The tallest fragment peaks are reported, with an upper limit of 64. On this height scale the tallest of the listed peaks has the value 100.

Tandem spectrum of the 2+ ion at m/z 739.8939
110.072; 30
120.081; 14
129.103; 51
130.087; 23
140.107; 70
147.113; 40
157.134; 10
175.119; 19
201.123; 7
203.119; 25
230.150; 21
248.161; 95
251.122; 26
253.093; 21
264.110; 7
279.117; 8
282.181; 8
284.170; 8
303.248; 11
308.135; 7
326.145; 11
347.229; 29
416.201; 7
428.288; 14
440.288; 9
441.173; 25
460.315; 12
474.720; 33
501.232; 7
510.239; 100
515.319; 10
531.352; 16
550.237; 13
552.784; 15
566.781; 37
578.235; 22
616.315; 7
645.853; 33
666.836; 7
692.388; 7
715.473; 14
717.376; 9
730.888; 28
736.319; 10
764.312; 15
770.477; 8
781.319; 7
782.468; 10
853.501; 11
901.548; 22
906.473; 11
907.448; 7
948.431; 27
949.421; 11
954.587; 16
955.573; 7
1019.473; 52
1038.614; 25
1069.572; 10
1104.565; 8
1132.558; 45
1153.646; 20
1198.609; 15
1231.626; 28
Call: STHDHWK(prop)ALVTK
Reliability: 0.90
Next best: none
Modified residues: propionylation on K7
Elemental formula: C67H103N19O19
Share of listed intensity explained: 71%
Cleavages seen: 10 of 11
From protein: Inorganic pyrophosphatase (PPA1, Q15181)
Location: 222-233
Residues whose order the peaks leave open: S1-T2
Fragment assignments:
110.072; 30 <H immonium>
120.081; 14 <?>
129.103; 51 <y1-H2O>
130.087; 23 <y1-NH3>
140.107; 70 <?>
147.113; 40 <y1>
157.134; 10 <?>
175.119; 19 <?>
201.123; 7 <internal-VT>
203.119; 25 <?>
230.150; 21 <y2-H2O>
248.161; 95 <y2>
251.122; 26 <?>
253.093; 21 <internal-HD>
264.110; 7 <?>
279.117; 8 <?>
282.181; 8 <?>
284.170; 8 <?>
303.248; 11 <?>
308.135; 7 <b3-H2O>
326.145; 11 <b3>
347.229; 29 <y3>
416.201; 7 <?>
428.288; 14 <?>
440.288; 9 <?>
441.173; 25 <b4>
460.315; 12 <y4>
474.720; 33 <b7++>
501.232; 7 <b8-H2O++>
510.239; 100 <b8++>
515.319; 10 <?>
531.352; 16 <y5>
550.237; 13 <a5>
552.784; 15 <?>
566.781; 37 <b9++>
578.235; 22 <b5>
616.315; 7 <b10++>
645.853; 33 <y10++>
666.836; 7 <b11++>
692.388; 7 <?>
715.473; 14 <y6>
717.376; 9 <?>
730.888; 28 <p-H2O++>
736.319; 10 <a6>
764.312; 15 <b6>
770.477; 8 <?>
781.319; 7 <?>
782.468; 10 <?>
853.501; 11 <?>
901.548; 22 <y7>
906.473; 11 <?>
907.448; 7 <?>
948.431; 27 <b7>
949.421; 11 <?>
954.587; 16 <?>
955.573; 7 <?>
1019.473; 52 <b8>
1038.614; 25 <y8>
1069.572; 10 <?>
1104.565; 8 <a9>
1132.558; 45 <b9>
1153.646; 20 <y9>
1198.609; 15 <?>
1231.626; 28 <b10>

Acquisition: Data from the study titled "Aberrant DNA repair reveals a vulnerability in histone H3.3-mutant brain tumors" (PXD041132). Sample organism: Homo sapiens. Experimental condition: strain: U2OS; material: cells (histone gel bands from total extract). Proteins were cut into peptides with trypsin. Acquisition details: instrument Q Exactive HF, fragmentation HCD.